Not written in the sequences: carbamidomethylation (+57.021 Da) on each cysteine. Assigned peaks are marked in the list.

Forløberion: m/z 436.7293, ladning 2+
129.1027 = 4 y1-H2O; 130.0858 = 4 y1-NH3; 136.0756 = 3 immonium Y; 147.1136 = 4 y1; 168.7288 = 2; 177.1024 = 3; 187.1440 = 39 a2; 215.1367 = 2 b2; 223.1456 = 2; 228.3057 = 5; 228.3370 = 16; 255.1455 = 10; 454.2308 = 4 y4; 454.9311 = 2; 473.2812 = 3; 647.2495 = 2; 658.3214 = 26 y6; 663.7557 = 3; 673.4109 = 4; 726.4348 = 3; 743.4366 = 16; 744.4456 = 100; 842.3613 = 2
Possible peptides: {"TLGFSGYK": "90%"}
PTMs: none
Chemical formula: C41H61N9O12
Precursor mass error: +0.1 ppm
Intensity explained: 34%
Cleavages seen: 3 of 7
From protein: Oxidative stress defense protein (NCTC10529_00312, A0AAX2J1D6)
Residues: 169-176
Species: Kingella kingae
Stretches of unproven order: T1-L2, G3-F4, S5-Y7

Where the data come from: The analysed material came from Kingella kingae PYKK081. Recorded for this sample: strain: KK03; genotype: wild type; material: purified type IV pili; medium: chocolate agar. Digestion: trypsin. MS instrument: Orbitrap Exploris 480.